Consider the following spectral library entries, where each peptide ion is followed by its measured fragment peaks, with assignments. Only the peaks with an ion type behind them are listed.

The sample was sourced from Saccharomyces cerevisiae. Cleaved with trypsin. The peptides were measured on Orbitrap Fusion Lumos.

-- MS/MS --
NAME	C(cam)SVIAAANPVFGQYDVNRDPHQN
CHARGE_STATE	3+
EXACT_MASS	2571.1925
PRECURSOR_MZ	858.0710
         n        m/e  abundance      label
         1    169.133         96 internal PV-CO
         2    197.128         71 internal PV
         3    220.075        176         a2
         4    230.059        267     b2-H2O
         5    235.119        275 internal PH
         6    243.109        111     y2-H2O
         7    244.093         88     y2-NH3
         8    248.070        371         b2
         9    257.124         61 internal AAN
        10    261.119        116         y2
        11    311.171         76 internal NPV
        12    319.143         95         a3
        13    329.128       1000     b3-H2O
        14    347.138        772         b3
        15    363.178        109 internal PHQ
        16    382.209         63 internal ANPV
        17    398.178        135         y3
        18    432.227         87         a4
        19    460.222        119         b4
        20    477.221         74     y4-H2O
        21    478.204        164     y4-NH3
        22    485.247         63 internal DVNR
        23    495.231        814         y4
        24    795.358         70      y13²⁺
        25    880.402         89         y7
        26    884.909        106  y15-NH3²⁺
        27    893.418        370      y15²⁺
        28    950.439        121      y16²⁺
        29    979.470        140         y8
        30    985.958         94      y17²⁺
        31   1021.477        141      y18²⁺
        32   1048.484         99  y19-NH3²⁺
        33   1056.995        234      y19²⁺
        34   1057.496        333  y19²⁺ 13C
        35   1094.496        137         y9
        36   1113.538        129      y20²⁺
        37   1257.560        182        y10
        38   1385.616         67        y11
        39   1425.616        134    y12-NH3
        40   1442.640        408        y12
        41   1572.682        142    y13-NH3
        42   1589.707        342        y13
        43   1768.800         63    y15-NH3
        44   1785.828        140        y15
Estimated confidence: high

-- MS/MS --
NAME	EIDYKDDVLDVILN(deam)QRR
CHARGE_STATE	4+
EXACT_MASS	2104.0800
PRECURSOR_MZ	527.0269
         n        m/e  abundance      label
         1    175.119         80         y1
         2    187.107        101 internal DV-CO
         3    215.102         65 internal DV
         4    215.139        207         a2
         5    229.118         61 internal ID
         6    230.143        481       y3²⁺
         7    287.656        248       y4²⁺
         8    328.186        130 internal DVL
         9    344.198        130       y5²⁺
        10    359.156         66 internal KDD
        11    400.740        145       y6²⁺
        12    441.270         54     y3-H2O
        13    450.274        408       y7²⁺
        14    458.224        116 internal KDDV
        15    459.278        176         y3
        16    507.788       1000       y8²⁺
        17    522.219         73 internal DYKD
        18    528.961         56      y13³⁺
        19    556.294         94     y4-H2O
        20    557.279         52     y4-NH3
        21    564.330        500       y9²⁺
        22    574.305        122         y4
        23    583.315         90      y14³⁺
        24    583.650        112  y14³⁺ 13C
        25    613.864         60      y10²⁺
        26    621.658        142      y15³⁺
        27    621.992        271  y15³⁺ 13C
        28    670.361         50     y5-NH3
        29    687.388         51         y5
        30    728.890        182      y12²⁺
        31    729.392        206  y12²⁺ 13C
        32    746.335         50     b6-H2O
        33    861.361        414     b7-H2O
        34    960.429        151     b8-H2O
Estimated confidence: high